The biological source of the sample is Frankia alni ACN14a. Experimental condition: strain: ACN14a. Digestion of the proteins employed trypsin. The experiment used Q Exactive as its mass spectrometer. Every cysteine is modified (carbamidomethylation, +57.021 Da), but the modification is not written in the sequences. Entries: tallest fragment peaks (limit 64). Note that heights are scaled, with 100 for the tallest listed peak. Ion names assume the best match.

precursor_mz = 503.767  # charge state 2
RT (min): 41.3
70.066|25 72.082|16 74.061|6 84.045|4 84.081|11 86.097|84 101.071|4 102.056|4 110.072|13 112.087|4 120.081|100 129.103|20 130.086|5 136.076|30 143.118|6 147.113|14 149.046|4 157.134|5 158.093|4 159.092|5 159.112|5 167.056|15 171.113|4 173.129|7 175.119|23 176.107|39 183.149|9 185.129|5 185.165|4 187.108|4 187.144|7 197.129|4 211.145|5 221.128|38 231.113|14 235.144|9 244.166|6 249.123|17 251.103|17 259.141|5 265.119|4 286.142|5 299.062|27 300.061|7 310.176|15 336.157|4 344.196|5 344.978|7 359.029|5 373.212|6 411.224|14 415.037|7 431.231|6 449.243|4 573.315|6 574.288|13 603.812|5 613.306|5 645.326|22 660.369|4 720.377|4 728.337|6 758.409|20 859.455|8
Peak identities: immonium F (120.08), immonium L/I (86.10), a2 (221.13), immonium Y (136.08), y5 (645.33), y1-H2O (129.10), y6 (758.41), b2 (249.12), y2 (310.18), b2-H2O (231.11), y3 (411.22), y1 (147.11), y4 (574.29), immonium K-NH3 (84.08), y7 (859.46), immonium T (74.06), y1-NH3 (130.09), int(IA-CO) (157.13), int(IA) (185.13), b3-H2O (344.20), int(AYT) (336.16), int(YT) (265.12), int(TIAY) (449.24)
Suggested sequence: FTIAYTYK
P(correct): 99%
Explained intensity: 57%
Species: Frankia alni
Measured neutral mass: 1005.519 Da
Residues the ladder does not order: none